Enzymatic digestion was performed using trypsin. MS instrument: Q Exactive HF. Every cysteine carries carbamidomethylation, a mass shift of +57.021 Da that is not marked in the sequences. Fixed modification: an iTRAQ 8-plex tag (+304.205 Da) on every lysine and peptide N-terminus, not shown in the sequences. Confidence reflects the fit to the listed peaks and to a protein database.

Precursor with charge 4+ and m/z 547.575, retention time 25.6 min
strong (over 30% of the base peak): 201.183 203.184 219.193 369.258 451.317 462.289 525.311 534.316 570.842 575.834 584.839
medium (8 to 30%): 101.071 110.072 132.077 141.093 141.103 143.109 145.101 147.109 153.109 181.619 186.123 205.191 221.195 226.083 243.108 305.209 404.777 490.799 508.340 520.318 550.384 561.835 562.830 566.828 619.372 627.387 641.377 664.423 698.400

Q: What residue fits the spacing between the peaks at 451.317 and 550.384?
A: Taking the difference yields 99.067, in agreement with valine (V), residue mass 99.068.

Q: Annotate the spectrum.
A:
- y1, 451.317
- y2, 550.384
- y3, 664.423
- b1^2+, 369.258
- b2^2+, 404.777
- b3^2+, 462.289
- b4^2+, 490.799
- b5^2+, 534.316
- b6^2+, 584.839
- b7^2+, 641.377
- b8^2+, 698.400
- b5-H2O^2+, 525.311
- b6-H2O^2+, 575.834
- NQ internal, 243.108
- imm Q, 101.071
- whole tag, 305.209

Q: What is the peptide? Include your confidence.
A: KADGSTINQNVK
P(correct): 99%
Lower-ranked matches: none close